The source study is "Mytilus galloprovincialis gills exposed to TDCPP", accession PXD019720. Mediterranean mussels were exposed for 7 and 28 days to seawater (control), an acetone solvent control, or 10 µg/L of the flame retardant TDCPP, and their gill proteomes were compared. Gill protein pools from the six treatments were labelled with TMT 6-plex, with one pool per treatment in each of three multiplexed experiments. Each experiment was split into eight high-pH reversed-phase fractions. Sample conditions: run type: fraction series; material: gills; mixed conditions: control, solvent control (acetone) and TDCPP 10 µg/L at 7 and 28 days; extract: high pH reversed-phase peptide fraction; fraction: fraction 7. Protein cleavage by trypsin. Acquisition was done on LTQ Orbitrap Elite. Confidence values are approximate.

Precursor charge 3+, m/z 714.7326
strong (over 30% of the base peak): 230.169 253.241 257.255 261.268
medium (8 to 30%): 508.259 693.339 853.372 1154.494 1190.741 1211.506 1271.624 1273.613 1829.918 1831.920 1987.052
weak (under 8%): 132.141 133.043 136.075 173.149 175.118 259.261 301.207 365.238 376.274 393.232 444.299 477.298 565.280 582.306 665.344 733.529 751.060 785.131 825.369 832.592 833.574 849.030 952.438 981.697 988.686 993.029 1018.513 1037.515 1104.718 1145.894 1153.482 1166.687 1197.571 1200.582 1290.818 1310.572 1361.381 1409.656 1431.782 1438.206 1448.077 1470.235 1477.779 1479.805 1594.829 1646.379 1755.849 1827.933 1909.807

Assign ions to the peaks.
133.04 C(cam) immonium; 136.08 Y immonium; 230.17 whole tag; 365.24 a1; 376.27 y1; 393.23 b1; 508.26 b2; 565.28 b3; 665.34 a4; 693.34 b4; 733.53 y2; 825.37 a5; 832.59 y3; 853.37 b5; 952.44 b6; 988.69 y5; 1154.49 b8; 1190.74 y7; 1211.51 b9; 1310.57 b10; 1409.66 b11

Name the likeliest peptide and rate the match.
  (tmt)-YDGQC(cam)VSDGVVK(tmt)K(tmt)	99%

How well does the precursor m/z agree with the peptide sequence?
A theoretical m/z of 714.7326 puts the error at 0.0 ppm.

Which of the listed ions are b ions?
b1, b2, b3, b4, b5, b6, b8, b9, b10 and b11.

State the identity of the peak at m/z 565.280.
That's b3 at m/z 565.280, in other words the first 3 residues (YDG), charge 1+.

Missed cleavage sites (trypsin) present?
No cut occurred after K12, so the count is 1.